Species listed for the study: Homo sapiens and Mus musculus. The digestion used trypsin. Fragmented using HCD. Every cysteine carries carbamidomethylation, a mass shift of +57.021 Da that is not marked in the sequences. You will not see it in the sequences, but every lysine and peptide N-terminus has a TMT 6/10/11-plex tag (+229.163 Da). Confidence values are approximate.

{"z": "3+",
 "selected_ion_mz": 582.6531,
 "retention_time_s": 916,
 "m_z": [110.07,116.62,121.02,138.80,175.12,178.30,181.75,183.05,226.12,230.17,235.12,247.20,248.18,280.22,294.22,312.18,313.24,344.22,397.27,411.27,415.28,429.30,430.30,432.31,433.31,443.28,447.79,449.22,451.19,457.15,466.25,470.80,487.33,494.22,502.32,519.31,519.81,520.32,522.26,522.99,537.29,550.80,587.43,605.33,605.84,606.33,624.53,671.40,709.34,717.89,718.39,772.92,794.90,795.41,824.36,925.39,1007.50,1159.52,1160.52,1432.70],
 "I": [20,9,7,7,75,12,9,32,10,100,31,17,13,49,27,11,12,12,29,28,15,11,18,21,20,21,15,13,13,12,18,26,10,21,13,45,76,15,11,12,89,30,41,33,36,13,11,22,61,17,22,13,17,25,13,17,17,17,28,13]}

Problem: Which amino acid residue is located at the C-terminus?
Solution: R (arginine).

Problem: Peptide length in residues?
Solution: The peptide has 12 residues.

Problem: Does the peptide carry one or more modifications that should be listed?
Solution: Yes. Mods: deamidation on N5.

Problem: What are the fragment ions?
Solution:
  175.12 y1 +R
  312.18 y2 +H
  466.25 y4 +PG
  537.29 y5 +A
  709.34 y7 +GD
  824.36 y8 +N[Deamidated]
  1159.52 y11 +PHT
  587.43 b1 +K
  294.22 b1^2
  411.27 b3^2 +PH
  519.31 b5^2 +TN[Deamidated]
  605.33 b7^2 +GD
  717.89 b10^2 +APG
  449.22 y4-NH3
  110.07 immonium H
  230.17 cleaved tag
  605.84 b7^2+i
  718.39 b10^2+i

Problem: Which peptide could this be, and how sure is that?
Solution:
#1 KPHTN[Deamidated]GDAPGHR	99%

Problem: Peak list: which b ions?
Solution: b1, b3, b5, b7 and b10.

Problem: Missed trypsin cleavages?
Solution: No, none.

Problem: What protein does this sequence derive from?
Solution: TBC1 domain family member 15 (Tbc1d15, Q9CXF4, Mus musculus), residues 109 to 120.